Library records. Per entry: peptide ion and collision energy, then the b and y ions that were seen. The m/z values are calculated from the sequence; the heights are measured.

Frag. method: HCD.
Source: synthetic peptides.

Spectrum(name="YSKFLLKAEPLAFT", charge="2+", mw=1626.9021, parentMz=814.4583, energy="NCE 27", peak_list=[
    (120.066, 12, "y1"),
    (251.103, 8, "b2"),
    (267.134, 62, "y2"),
    (338.171, 5, "y3"),
    (379.198, 21, "b3"),
    (526.266, 28, "b4"),
    (540.808, 6, "b9(2+)"),
    (548.308, 43, "y5"),
    (589.334, 10, "b10(2+)"),
    (639.350, 21, "b5"),
    (645.876, 24, "b11(2+)"),
    (677.350, 14, "y6"),
    (681.395, 87, "b12(2+)"),
    (689.411, 11, "y12(2+)"),
    (732.927, 13, "y13(2+)"),
    (752.434, 39, "b6"),
    (754.929, 100, "b13(2+)"),
    (876.483, 15, "y8"),
    (880.529, 10, "b7"),
    (951.566, 13, "b8"),
    (989.567, 22, "y9"),
    (1080.609, 45, "b9"),
    (1102.651, 18, "y10"),
    (1249.719, 17, "y11"),
    (1290.746, 21, "b11"),
    (1361.783, 45, "b12")
])

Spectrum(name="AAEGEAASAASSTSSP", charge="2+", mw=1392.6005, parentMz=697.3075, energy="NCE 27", peak_list=[
    (116.071, 100, "y1"),
    (143.081, 13, "b2"),
    (203.103, 47, "y2"),
    (272.124, 12, "b3"),
    (290.135, 4, "y3"),
    (329.146, 7, "b4"),
    (458.188, 17, "b5"),
    (529.225, 20, "b6"),
    (565.246, 5, "y6"),
    (600.262, 22, "b7"),
    (636.284, 3, "y7"),
    (687.294, 12, "b8"),
    (758.332, 19, "b9"),
    (794.353, 4, "y9"),
    (829.369, 18, "b10"),
    (916.401, 11, "b11"),
    (936.427, 2, "y11"),
    (1003.433, 3, "b12"),
    (1104.480, 2, "b13"),
    (1191.512, 2, "b14"),
    (1278.544, 4, "b15")
])

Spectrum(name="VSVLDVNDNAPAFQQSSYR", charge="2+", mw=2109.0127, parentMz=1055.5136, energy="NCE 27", peak_list=[
    (175.119, 5, "y1"),
    (187.108, 6, "b2"),
    (286.176, 10, "b3"),
    (338.182, 5, "y2"),
    (399.260, 5, "b4"),
    (425.214, 6, "y3"),
    (512.246, 12, "y4"),
    (514.287, 14, "b5"),
    (542.265, 2, "y9(2+)"),
    (613.356, 4, "b6"),
    (640.305, 14, "y5"),
    (727.398, 2, "b7"),
    (768.363, 17, "y6"),
    (842.425, 4, "b8"),
    (912.929, 1, "y16(2+)"),
    (915.432, 12, "y7"),
    (956.468, 3, "b9"),
    (986.469, 4, "y8"),
    (1027.505, 14, "b10"),
    (1083.522, 100, "y9"),
    (1154.559, 18, "y10"),
    (1195.595, 1, "b12"),
    (1268.602, 15, "y11"),
    (1342.664, 1, "b13"),
    (1383.629, 12, "y12"),
    (1497.672, 33, "y13"),
    (1596.740, 9, "y14"),
    (1598.781, 1, "b15"),
    (1711.767, 11, "y15"),
    (1824.851, 2, "y16")
])

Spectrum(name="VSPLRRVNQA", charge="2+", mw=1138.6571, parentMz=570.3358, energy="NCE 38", peak_list=[
    (187.108, 70, "b2"),
    (218.114, 15, "y2"),
    (332.156, 10, "y3"),
    (355.227, 28, "b6(2+)"),
    (372.217, 7, "y6(2+)"),
    (404.761, 4, "b7(2+)"),
    (461.783, 40, "b8(2+)"),
    (477.286, 100, "y8(2+)"),
    (520.802, 47, "y9(2+)"),
    (525.812, 43, "b9(2+)"),
    (587.326, 24, "y5"),
    (743.427, 5, "y6"),
    (953.564, 14, "y8")
])

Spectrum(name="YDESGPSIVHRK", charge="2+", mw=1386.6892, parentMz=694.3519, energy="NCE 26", peak_list=[
    (147.113, 6, "y1"),
    (279.098, 25, "b2"),
    (303.214, 16, "y2"),
    (408.140, 10, "b3"),
    (418.759, 10, "y7(2+)"),
    (440.273, 25, "y3"),
    (447.269, 13, "y8(2+)"),
    (490.785, 30, "y9(2+)"),
    (495.172, 8, "b4"),
    (539.341, 27, "y4"),
    (555.307, 100, "y10(2+)"),
    (612.820, 22, "y11(2+)"),
    (621.299, 15, "b11(2+)"),
    (652.425, 4, "y5"),
    (836.510, 35, "y7"),
    (893.532, 29, "y8"),
    (980.564, 26, "y9"),
    (1085.490, 7, "b10"),
    (1109.606, 7, "y10"),
    (1224.633, 4, "y11")
])

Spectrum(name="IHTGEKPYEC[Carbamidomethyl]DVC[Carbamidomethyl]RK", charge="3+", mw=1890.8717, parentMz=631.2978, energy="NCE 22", peak_list=[
    (251.150, 61, "b2"),
    (352.198, 9, "b3"),
    (419.189, 3, "y6(2+)"),
    (538.262, 2, "b5"),
    (562.313, 3, "y4"),
    (565.242, 2, "y8(2+)"),
    (613.768, 6, "y9(2+)"),
    (677.816, 4, "y10(2+)"),
    (715.324, 2, "b12(2+)"),
    (770.848, 15, "y12(2+)"),
    (821.372, 100, "y13(2+)"),
    (889.901, 2, "y14(2+)"),
    (1226.529, 3, "y9")
])